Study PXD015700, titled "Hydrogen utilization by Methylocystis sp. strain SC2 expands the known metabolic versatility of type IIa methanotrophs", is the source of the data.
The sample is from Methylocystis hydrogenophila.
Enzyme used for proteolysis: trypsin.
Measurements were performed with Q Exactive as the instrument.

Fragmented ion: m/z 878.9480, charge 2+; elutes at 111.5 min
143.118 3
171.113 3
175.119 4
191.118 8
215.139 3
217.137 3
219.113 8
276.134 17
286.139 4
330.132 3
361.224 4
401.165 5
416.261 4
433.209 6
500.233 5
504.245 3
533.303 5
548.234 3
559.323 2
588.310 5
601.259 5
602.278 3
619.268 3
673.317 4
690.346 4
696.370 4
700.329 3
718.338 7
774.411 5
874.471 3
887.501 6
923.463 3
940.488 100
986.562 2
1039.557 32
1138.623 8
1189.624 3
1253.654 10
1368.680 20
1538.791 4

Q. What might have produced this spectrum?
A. AFGLDDVVPFYGLTSR 99%

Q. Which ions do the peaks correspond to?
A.
m/z 175.119: y(1)
m/z 533.303: y(5)
m/z 696.370: y(6)
m/z 940.488: y(8)
m/z 1039.557: y(9)
m/z 1138.623: y(10)
m/z 1253.654: y(11)
m/z 1368.680: y(12)
m/z 1538.791: y(14)
m/z 219.113: b(2)
m/z 276.134: b(3)
m/z 504.245: b(5)
m/z 619.268: b(6)
m/z 718.338: b(7)
m/z 923.463: y(8)-NH3
m/z 601.259: b(6)-H2O
m/z 700.329: b(7)-H2O
m/z 191.118: a(2)
m/z 690.346: a(7)
m/z 143.118: internal GL-CO
m/z 171.113: internal GL
m/z 215.139: internal LT
m/z 286.139: internal GLD
m/z 330.132: internal DDV
m/z 401.165: internal GLDD
m/z 433.209: internal FGLD

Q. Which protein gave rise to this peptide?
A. Formylmethanofuran dehydrogenase subunit A (EHO51_19140, A0A3G8MBG9, Methylocystis rosea), residues 195 to 210 (other genes whose proteins hold it: 3).